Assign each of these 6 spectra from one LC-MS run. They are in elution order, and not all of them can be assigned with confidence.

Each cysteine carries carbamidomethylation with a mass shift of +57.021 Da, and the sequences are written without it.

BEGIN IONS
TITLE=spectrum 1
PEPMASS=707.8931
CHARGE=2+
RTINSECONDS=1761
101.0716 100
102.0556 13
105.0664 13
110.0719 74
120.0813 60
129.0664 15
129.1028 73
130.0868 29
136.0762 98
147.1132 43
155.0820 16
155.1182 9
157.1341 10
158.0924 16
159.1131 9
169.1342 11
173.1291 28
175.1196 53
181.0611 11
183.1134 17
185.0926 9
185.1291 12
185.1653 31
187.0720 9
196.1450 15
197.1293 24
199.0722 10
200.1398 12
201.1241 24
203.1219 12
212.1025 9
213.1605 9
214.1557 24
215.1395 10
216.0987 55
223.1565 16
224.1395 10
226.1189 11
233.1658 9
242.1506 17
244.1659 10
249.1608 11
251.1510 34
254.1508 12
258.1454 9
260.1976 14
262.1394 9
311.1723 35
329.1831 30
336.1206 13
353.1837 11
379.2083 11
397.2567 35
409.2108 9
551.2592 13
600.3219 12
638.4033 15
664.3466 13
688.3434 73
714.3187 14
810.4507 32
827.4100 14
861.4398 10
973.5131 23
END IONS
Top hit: ISQLYGDLQHLK
Chance of being right: 99%
Not ruled out: none in contention
Modified residues: none | Elemental formula: C64H103N17O19 | Theoretical neutral mass: 1413.7616 Da | Matched intensity: 47% | Taxon: Cavia porcellus | Neutral mass: 1413.772 Da | Residues the ladder does not order: I1-S2, G6-D7, L8-Q9
What each peak is: 101.0716 [immonium Q]; 110.0719 [immonium H]; 129.1028 [y1-18]; 130.0868 [y1-17]; 136.0762 [immonium Y]; 147.1132 [y1]; 173.1291 [a2]; 183.1134 [b2-18]; 201.1241 [b2]; 260.1976 [y2]; 311.1723 [b3-18]; 329.1831 [b3]; 336.1206 [int(YGD)]; 379.2083 [int(LQH)]; 397.2567 [y3]; 638.4033 [y5]; 810.4507 [y7]; 973.5131 [y8]

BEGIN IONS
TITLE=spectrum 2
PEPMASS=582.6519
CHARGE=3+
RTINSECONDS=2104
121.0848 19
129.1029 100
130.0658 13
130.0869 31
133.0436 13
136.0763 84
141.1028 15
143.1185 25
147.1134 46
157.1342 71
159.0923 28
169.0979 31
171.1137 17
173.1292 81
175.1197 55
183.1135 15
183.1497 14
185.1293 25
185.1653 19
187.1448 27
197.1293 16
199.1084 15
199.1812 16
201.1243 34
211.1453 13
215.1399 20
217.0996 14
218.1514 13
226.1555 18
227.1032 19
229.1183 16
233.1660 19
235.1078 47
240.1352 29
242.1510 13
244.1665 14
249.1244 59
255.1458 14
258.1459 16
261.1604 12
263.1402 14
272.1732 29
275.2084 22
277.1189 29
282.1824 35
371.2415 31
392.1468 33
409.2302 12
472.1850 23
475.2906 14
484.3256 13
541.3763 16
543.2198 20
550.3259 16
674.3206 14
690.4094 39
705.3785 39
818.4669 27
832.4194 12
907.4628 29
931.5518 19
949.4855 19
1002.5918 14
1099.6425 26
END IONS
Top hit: ALFEDAPALLTEAEKK
Chance of being right: 99%
Not ruled out: none in contention
Modified residues: none | Elemental formula: C79H128N18O26 | Theoretical neutral mass: 1744.9247 Da | Matched intensity: 32% | Taxon: Cavia porcellus | Neutral mass: 1744.934 Da | Residues the ladder does not order: A1-L2, F3-A6, T11-E12, A13-E14
What each peak is: 129.1029 [y1-18]; 130.0869 [y1-17]; 147.1134 [y1]; 157.1342 [a2]; 185.1293 [b2]; 240.1352 [int(APA)]; 275.2084 [y2]; 282.1824 [int(PAL)]; 392.1468 [int(FED)]; 475.2906 [y4]; 550.3259 [y10^2]; 705.3785 [y6]; 818.4669 [y7]; 931.5518 [y8]; 1002.5918 [y9]; 1099.6425 [y10]

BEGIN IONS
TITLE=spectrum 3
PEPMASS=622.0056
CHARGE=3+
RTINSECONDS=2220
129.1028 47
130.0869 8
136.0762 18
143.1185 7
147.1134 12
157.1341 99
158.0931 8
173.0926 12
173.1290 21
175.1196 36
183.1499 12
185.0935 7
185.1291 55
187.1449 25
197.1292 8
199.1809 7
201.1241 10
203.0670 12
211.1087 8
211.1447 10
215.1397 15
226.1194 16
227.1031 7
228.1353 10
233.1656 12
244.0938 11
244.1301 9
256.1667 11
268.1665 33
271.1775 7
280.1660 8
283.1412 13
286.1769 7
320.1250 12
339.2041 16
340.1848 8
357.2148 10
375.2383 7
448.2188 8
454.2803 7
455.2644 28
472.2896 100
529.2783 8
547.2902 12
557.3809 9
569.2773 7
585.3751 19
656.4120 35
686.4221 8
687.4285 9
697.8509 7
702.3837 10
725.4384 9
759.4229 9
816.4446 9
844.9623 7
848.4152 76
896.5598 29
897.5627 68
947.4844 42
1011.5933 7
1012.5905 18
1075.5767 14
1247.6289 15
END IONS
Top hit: KVPSGSQGHILQCPSLR
Chance of being right: 60%
Not ruled out: something else - 40%
Neutral mass: 1862.995 Da
What each peak is: 158.0931 [y1-17]; 175.1196 [y1]; 211.1447 [b2-17]; 228.1353 [y4-17^2]; 271.1775 [y2-17]; 375.2383 [y3]; 454.2803 [y4-18]; 455.2644 [y4-17]; 472.2896 [y4]

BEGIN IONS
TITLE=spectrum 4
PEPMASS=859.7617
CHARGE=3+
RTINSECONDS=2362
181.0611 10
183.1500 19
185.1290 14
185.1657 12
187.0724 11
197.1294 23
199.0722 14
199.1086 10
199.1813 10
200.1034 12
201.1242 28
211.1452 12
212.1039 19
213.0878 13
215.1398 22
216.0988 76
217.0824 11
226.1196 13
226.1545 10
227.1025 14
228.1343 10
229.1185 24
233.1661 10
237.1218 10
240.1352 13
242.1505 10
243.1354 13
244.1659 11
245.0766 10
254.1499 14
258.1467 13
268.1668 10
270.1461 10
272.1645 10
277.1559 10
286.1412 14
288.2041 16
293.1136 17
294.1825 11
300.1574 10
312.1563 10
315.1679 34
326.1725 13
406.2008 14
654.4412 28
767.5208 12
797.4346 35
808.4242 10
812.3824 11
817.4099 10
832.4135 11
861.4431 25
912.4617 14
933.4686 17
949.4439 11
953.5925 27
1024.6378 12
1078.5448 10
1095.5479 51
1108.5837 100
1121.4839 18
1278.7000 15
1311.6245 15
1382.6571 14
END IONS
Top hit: TNVLYELAQYASEPSEQEQLHK
Chance of being right: 60%
Not ruled out: something else - 40%
Neutral mass: 2576.263 Da
What each peak is: 199.0722 [b2-17]; 216.0988 [b2]; 315.1679 [b3]; 1095.5479 [y9]; 1311.6245 [y11]; 1382.6571 [y12]

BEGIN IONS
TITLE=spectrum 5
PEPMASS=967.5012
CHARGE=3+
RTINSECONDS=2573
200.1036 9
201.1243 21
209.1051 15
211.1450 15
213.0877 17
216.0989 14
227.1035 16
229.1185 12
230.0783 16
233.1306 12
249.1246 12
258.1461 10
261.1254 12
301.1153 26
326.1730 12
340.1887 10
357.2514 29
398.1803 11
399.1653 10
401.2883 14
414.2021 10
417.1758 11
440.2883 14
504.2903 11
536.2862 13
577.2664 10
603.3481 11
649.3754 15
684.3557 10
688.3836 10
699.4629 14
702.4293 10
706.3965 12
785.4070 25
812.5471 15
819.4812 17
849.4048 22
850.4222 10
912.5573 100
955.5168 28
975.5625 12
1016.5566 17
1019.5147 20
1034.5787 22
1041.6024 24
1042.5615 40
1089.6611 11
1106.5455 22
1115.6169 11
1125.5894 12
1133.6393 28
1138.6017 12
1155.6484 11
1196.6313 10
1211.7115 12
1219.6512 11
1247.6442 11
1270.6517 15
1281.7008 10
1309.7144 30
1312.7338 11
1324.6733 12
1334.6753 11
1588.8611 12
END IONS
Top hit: EVLGHLGITNVFSGAADLSGITEDM(ox)PLK
Chance of being right: 90%
Not ruled out: none in contention
Modified residues: oxidation on M25 | Elemental formula: C127H206N32O43S | Theoretical neutral mass: 2899.4637 Da | Matched intensity: 38% | Neutral mass: 2899.482 Da | Residues the ladder does not order: E1-V2, L3-H5, T9-N10, F12-A16, G20-I21, T22-D24, P26-K28
What each peak is: 200.1036 [int(GAA)]; 201.1243 [a2]; 216.0989 [int(SGA)]; 229.1185 [b2]; 258.1461 [int(LSG)]; 357.2514 [y3]; 440.2883 [y4-64]; 504.2903 [y4]; 536.2862 [b5]; 649.3754 [b6]; 688.3836 [b7-18]; 706.3965 [b7]; 785.4070 [y7-64]; 819.4812 [b8]; 849.4048 [y7]; 955.5168 [y9-64]; 1016.5566 [b10-18]; 1019.5147 [y9]; 1034.5787 [b10]; 1106.5455 [y10]; 1115.6169 [b11-18]; 1133.6393 [b11]; 1219.6512 [y11]; 1334.6753 [y12]

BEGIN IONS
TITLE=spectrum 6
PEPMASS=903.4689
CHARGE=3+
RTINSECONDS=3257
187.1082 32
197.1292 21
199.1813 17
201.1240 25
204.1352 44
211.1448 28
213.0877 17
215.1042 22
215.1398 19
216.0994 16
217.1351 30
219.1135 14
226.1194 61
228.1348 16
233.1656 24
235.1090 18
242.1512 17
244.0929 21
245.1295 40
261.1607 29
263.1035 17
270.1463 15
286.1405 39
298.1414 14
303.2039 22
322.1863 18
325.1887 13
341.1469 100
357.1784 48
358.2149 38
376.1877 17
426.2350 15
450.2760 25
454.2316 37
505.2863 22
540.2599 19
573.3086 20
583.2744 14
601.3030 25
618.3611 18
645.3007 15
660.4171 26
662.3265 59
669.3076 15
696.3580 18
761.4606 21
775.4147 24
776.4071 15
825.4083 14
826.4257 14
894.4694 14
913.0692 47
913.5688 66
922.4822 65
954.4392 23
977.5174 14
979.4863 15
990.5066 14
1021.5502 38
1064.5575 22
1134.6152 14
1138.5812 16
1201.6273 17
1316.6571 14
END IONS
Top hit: VADPAELEEIAFDSSLVFIPNEFR
Chance of being right: 90%
Not ruled out: none in contention
Modified residues: none | Elemental formula: C124H186N28O40 | Theoretical neutral mass: 2707.3381 Da | Matched intensity: 38% | Taxon: Cavia porcellus | Neutral mass: 2707.385 Da | Residues the ladder does not order: V1-D3, P4-A5, I10-L16, P20-N21, F23-R24
What each peak is: 226.1194 [y3^2]; 286.1405 [b3]; 298.1414 [int(PAE)]; 322.1863 [y2]; 325.1887 [int(IPN)]; 341.1469 [int(PNE)]; 358.2149 [int(FIP)]; 426.2350 [a5]; 454.2316 [b5]; 583.2744 [b6]; 645.3007 [y5-17]; 662.3265 [y5]; 669.3076 [int(PAELEE)]; 696.3580 [b7]; 775.4147 [y6]; 825.4083 [b8]; 922.4822 [y7]; 954.4392 [b9]; 1021.5502 [y8]

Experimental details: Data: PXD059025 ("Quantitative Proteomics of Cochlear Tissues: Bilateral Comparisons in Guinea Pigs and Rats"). Organisms in this study: Rattus norvegicus and Cavia porcellus. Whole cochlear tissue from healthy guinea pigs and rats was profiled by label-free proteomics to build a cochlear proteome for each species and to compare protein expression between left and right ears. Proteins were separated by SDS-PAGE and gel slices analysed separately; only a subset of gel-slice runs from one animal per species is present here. Protease for the digest: trypsin. The mass spectrometer used was Q Exactive, with HCD as the fragmentation method.